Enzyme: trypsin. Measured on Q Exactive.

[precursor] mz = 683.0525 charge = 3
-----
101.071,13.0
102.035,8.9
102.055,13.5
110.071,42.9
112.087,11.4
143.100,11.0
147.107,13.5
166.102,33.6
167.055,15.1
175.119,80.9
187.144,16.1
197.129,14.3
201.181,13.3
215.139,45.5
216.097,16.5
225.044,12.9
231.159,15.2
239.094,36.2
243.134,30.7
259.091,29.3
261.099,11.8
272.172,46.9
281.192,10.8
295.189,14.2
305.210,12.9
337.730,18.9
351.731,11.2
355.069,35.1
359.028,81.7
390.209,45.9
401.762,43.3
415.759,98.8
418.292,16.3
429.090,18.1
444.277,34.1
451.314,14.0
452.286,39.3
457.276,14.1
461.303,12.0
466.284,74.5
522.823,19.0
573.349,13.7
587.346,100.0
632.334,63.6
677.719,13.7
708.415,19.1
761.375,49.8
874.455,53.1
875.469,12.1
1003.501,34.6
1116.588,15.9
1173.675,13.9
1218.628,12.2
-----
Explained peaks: y1 +R 175.119; y3 +SQ 390.209; y5 +LE 632.334; y6 +E 761.375; y7 +I 874.455; y8 +E 1003.501; y9 +L 1116.588; b1++ +(itraq8)-R 231.159; b2++ +Q 295.189; b3++ +I 351.731; b4++ +Q 415.759; b5++ +T 466.284; b6++ +L 522.823; b7 +E 1173.675; b7++ 587.346; b9++ +IE 708.415; b5-H2O++ 457.276; internal TL-CO 187.144; internal TL-H2O 197.129; internal TL 215.139; internal SQ 216.097; internal LE 243.134; immonium Q 101.071; immonium E 102.055; immonium R-NH3 112.087; cleaved tag 305.210
Suggested sequence: (itraq8)-RQIQTLEIELESQR
Match confidence: near certain, 99%
Theoretical neutral mass: 2046.1376 Da
Error: -1.0 ppm
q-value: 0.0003
Measured neutral mass: 2046.136 Da